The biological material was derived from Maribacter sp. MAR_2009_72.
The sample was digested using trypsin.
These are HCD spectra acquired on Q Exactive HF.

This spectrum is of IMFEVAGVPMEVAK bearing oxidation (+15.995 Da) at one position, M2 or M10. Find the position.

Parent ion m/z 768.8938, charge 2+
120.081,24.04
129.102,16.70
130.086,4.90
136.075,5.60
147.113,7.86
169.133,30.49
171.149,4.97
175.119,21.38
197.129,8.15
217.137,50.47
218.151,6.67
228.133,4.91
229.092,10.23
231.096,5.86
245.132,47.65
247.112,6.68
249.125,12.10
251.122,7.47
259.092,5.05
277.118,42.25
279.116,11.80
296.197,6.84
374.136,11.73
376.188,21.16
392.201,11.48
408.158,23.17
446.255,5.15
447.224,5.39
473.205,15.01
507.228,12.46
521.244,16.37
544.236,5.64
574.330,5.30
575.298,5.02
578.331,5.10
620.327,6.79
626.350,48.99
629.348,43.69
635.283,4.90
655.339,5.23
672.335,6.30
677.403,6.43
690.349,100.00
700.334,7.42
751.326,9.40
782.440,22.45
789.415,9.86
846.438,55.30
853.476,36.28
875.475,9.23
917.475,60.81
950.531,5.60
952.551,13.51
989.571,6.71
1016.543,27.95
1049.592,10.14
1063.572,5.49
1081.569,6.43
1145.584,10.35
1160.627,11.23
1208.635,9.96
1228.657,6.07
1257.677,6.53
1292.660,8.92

Checked against y(6) at 690.349, y(8) at 846.438 and y(9) at 917.475: M10 fits, no fit for M2. Assigned site M10: IMFEVAGVPM[+15.9949]EVAK.

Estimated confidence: 0.99
Interpreted peaks: y(1) = 147.113, y(2) = 218.151, y(6) = 690.349, y(7) = 789.415, y(8) = 846.438, y(9) = 917.475, y(10) = 1016.543, y(11) = 1145.584, y(12) = 1292.660, b(2) = 245.132, b(3) = 392.201, b(4) = 521.244, y(1)-18 = 129.102, y(1)-17 = 130.086, y(6)-64 = 626.350, y(6)-18 = 672.335, y(8)-64 = 782.440, y(9)-64 = 853.476, y(10)-64 = 952.551, y(12)-64 = 1228.657, a(2) = 217.137, int. VP-28 = 169.133, int. VP = 197.129, int. VAG = 228.133, int. FE-28 = 249.125, int. MF-28 = 251.122, int. FE = 277.118, int. MF = 279.116, int. PM[+15.9949]E = 374.136, int. FEV = 376.188, int. MFE = 408.158, int. FEVA = 447.224, int. VPM[+15.9949]E = 473.205, int. MFEV = 507.228, imm. F = 120.081